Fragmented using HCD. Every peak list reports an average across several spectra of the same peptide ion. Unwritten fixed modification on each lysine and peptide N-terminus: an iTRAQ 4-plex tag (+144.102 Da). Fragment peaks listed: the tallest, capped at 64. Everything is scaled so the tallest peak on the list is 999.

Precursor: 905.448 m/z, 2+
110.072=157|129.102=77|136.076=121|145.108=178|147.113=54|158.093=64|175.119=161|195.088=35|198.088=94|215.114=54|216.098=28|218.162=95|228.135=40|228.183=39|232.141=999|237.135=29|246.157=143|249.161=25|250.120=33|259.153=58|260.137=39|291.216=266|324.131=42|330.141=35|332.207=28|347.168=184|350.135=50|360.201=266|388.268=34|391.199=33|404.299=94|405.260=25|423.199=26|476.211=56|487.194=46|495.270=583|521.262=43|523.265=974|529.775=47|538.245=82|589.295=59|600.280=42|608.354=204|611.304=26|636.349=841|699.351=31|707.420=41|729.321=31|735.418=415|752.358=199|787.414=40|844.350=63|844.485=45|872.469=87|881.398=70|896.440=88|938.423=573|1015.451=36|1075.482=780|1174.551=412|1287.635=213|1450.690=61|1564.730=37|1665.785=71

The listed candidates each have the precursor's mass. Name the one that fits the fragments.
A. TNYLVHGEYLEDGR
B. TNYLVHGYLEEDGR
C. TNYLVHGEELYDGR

A, namely TNYLVHGEYLEDGR. In terms of matched b and y ions, the counts are 22 for A, 18 for B and 19 for C.

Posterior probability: 99%
Interpreted peaks: Imm-H = 110.072 | Imm-Y = 136.076 | intact tag = 145.108 | y1-NH3 = 158.093 | y1 = 175.119 | int(HG) = 195.088 | y2-NH3 = 215.114 | a1 = 218.162 | y2 = 232.141 | int(VH) = 237.135 | b1 = 246.157 | int(HGE) = 324.131 | y3-NH3 = 330.141 | a2 = 332.207 | y3 = 347.168 | int(GEY) = 350.135 | b2 = 360.201 | int(NYL) = 391.199 | int(VHGE) = 423.199 | y4 = 476.211 | int(HGEY) = 487.194 | a3 = 495.270 | b8-NH3^2+ = 521.262 | b3 = 523.265 | b8^2+ = 529.775 | y9^2+ = 538.245 | y5 = 589.295 | a4 = 608.354 | b9^2+ = 611.304 | b4 = 636.349 | a5 = 707.420 | b5 = 735.418 | y6 = 752.358 | a6 = 844.485 | b6 = 872.469 | y7 = 881.398 | prec-H2O^2+ = 896.440 | y8 = 938.423 | y9 = 1075.482 | y10 = 1174.551 | y11 = 1287.635 | y12 = 1450.690 | y13 = 1564.730